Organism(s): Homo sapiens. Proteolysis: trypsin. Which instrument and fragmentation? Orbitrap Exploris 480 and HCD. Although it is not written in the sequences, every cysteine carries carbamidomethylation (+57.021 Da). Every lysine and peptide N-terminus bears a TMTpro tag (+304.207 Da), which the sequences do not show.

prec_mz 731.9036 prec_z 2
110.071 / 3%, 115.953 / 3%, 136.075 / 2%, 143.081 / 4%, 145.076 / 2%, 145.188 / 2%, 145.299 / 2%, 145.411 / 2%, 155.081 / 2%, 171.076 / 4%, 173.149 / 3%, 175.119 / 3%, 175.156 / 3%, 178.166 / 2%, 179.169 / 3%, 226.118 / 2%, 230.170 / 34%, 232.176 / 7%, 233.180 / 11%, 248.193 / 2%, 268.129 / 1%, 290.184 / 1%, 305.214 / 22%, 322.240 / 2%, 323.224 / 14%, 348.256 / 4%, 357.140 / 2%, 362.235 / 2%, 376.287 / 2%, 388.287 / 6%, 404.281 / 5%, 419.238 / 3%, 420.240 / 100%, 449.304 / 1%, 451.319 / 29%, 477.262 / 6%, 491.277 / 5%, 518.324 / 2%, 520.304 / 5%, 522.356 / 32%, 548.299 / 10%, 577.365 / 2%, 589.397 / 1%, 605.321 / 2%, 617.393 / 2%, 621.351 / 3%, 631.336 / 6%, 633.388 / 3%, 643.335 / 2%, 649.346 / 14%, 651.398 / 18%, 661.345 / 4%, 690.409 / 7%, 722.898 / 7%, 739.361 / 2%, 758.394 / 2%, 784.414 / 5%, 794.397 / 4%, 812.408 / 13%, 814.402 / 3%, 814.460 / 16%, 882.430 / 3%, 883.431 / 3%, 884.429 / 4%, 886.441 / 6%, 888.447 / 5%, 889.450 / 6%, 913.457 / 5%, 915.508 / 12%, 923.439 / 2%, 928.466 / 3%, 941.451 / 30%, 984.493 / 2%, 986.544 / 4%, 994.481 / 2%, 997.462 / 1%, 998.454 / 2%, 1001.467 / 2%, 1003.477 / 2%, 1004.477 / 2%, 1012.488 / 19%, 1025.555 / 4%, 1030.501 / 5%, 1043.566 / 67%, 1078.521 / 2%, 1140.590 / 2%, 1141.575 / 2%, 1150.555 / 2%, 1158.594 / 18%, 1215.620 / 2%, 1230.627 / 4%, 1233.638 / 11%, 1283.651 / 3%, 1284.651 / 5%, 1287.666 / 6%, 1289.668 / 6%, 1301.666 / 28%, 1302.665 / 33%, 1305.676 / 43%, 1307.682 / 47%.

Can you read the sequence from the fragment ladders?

The precursor at m/z 731.9036, charge 2+, has a neutral mass of 1461.793 Da.

The y ions, taken from the C-terminus, build up from water plus a proton (19.018):
y1 451.319: +432.301 = K(+304.21)
y2 522.356: +71.037 = A
y3 651.398: +129.042 = E
y4 814.460: +163.062 = Y
y5 915.508: +101.048 = T
y6 986.544: +71.036 = A
y7 1043.566: +57.022 = G
Difference between MH+ and the last y ion: 419.23 = maybe D, after taking off the terminal +304.21

With a proton (1.007) as the starting point, the b ladder from the N-terminus reads:
b1 420.240: +419.233 = maybe D, after taking off the terminal +304.21
b2 477.262: +57.022 = G
b3 548.299: +71.037 = A
b4 649.346: +101.047 = T
b5 812.408: +163.062 = Y
b6 941.451: +129.043 = E
b7 1012.488: +71.037 = A
Last b ion to MH+ minus water: 432.30 = K(+304.21)

Partial sequence: [419.233]GATYEAK.

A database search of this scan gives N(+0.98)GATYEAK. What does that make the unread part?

419.233 = (+304.21)-N(+0.98) (calculated 419.234)
Its calculated mass is 1461.796 Da, and the precursor gives 1461.793.

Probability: 0.99
Peak labels: 451.319 -> y1, 522.356 -> y2, 651.398 -> y3, 814.460 -> y4, 915.508 -> y5, 986.544 -> y6, 1043.566 -> y7, 420.240 -> b1, 477.262 -> b2, 548.299 -> b3, 649.346 -> b4, 812.408 -> b5, 941.451 -> b6, 1012.488 -> b7, 633.388 -> y3-H2O, 1025.555 -> y7-H2O, 631.336 -> b4-H2O, 794.397 -> b5-H2O, 923.439 -> b6-H2O, 994.481 -> b7-H2O, 520.304 -> a3, 621.351 -> a4, 784.414 -> a5, 913.457 -> a6, 984.493 -> a7, 722.898 -> precursor-H2O^2, 136.075 -> Imm-Y, 305.214 -> intact tag